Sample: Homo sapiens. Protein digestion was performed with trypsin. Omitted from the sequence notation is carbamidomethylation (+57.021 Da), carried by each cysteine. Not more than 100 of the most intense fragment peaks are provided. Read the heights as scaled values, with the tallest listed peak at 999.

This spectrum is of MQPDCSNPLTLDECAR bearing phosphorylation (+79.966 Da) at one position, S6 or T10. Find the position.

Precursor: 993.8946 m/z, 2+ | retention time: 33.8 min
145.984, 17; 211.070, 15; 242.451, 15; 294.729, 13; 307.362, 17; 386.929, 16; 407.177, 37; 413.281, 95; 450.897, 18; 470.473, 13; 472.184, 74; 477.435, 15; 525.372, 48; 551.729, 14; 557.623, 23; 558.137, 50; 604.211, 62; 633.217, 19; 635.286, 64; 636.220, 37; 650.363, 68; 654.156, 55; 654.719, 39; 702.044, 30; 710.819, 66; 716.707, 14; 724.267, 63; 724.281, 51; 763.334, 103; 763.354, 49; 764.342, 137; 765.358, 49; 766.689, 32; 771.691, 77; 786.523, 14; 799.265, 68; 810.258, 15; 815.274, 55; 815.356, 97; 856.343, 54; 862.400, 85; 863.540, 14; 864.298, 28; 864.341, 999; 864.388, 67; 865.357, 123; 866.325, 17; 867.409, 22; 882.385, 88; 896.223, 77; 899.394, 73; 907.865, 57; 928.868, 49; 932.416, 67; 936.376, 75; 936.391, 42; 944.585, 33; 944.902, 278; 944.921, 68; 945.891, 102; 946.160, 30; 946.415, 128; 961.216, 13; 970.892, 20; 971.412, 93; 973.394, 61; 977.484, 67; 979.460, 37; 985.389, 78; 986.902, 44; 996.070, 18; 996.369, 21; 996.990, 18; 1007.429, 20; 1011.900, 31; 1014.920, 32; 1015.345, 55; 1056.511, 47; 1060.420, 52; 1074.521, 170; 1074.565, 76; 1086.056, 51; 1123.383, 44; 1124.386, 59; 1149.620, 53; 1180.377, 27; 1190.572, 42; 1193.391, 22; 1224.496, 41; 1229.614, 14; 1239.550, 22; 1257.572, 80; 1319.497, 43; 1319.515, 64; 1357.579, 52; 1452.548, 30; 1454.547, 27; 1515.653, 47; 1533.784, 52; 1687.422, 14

y7 at 864.388, y8 at 977.484 and y9 at 1074.521: consistent with S6, not with T10. The peptide is MQPDCS(ph)NPLTLDECAR; the site is S6.

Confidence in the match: 99%
Matched peaks: b4 472.184 | y5-NH3 633.217 | internal PDCS(ph)N 654.156 | y6 763.334 | b7-H3PO4 815.274 | y14-H3PO4²⁺ 815.356 | y14²⁺ 864.341 | y7 864.388 | b7-NH3 896.223 | parent-H3PO4²⁺ 944.902 | y8 977.484 | parent-NH3²⁺ 985.389 | y9-H2O 1056.511 | y9 1074.521 | b9 1123.383 | b9 iso1 1124.386 | b11-H3PO4 1239.550 | y11-H3PO4 1257.572 | b11-H2O 1319.515 | b12 1452.548